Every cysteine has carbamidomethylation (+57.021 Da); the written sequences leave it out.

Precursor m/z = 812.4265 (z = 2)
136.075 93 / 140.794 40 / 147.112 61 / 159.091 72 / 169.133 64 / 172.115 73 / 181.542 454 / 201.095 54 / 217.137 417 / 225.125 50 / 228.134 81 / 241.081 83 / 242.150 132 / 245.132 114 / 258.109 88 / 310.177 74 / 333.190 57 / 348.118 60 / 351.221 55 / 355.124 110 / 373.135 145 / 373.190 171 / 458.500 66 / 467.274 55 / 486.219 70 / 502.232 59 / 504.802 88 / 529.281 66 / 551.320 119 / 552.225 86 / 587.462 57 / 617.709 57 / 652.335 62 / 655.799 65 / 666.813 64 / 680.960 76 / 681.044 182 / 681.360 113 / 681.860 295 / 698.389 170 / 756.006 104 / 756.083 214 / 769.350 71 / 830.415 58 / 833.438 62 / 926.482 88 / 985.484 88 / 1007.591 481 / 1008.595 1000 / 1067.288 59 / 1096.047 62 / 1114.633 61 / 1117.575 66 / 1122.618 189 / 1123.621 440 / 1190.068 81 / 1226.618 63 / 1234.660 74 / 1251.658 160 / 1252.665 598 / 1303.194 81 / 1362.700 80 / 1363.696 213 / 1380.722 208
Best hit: MLQEDPVLFQLYK
Estimated probability: 99%
Modifications: none
Mass error: +0.4 ppm
Share of listed intensity explained: 30%
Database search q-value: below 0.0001
Taxon: Homo sapiens
Peak identities: Imm-Y 136.075 | y1+ 147.112 | a2+ 217.137 | b2+ 245.132 | y2+ 310.177 | int QED-H2O 355.124 | int QED 373.135 | b3+ 373.190 | int LQED 486.219 | b4+ 502.232 | y4+ 551.320 | y5-NH3+ 681.360 | y5+ 698.389 | y8+ 1007.591 | y9+ 1122.618 | y10+ 1251.658 | y11-NH3+ 1362.700

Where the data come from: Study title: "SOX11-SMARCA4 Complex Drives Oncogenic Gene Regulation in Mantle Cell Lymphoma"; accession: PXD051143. In terms of species, the sample is from Homo sapiens. The sample: strain: JVM2; material: nuclear protein extract; genotype: BioID2 only (control); treatment: doxycycline 0.1 ug/mL and biotin 50 uM; time: 24 h; extract: streptavidin pull-down of biotinylated proteins. For digestion, trypsin was used. Instrument: Orbitrap Fusion Lumos, HCD.